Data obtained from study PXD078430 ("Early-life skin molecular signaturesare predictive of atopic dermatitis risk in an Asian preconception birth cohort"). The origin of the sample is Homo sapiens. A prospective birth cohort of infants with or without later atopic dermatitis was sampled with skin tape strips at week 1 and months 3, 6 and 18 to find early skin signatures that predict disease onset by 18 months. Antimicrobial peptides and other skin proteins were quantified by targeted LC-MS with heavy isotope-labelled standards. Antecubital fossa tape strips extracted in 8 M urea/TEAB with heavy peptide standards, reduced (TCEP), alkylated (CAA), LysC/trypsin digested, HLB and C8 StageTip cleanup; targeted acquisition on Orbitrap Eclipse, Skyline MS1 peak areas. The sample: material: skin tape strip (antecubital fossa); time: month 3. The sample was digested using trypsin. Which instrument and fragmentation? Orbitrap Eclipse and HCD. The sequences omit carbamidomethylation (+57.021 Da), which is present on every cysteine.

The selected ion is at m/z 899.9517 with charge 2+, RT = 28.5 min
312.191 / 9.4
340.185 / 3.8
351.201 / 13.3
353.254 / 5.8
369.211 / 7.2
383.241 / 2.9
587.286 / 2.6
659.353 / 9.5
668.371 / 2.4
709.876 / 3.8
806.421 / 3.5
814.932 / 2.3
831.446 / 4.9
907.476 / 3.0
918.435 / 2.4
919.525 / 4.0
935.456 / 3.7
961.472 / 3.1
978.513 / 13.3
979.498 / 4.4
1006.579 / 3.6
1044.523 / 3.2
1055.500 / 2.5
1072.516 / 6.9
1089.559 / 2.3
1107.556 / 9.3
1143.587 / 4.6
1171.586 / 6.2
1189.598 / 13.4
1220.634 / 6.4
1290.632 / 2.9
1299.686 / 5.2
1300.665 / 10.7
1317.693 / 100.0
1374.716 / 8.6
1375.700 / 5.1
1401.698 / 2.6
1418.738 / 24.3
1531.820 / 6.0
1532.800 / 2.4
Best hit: EHNPVR[+10.0083]GPDGK[+8.0142]MHGNK[+8.0142]
Confidence: uncertain, 40%
Observed mass: 1797.889 Da
Peak labels: 1418.738 y_13 | 709.876 y_13 2+ | 1532.800 y_14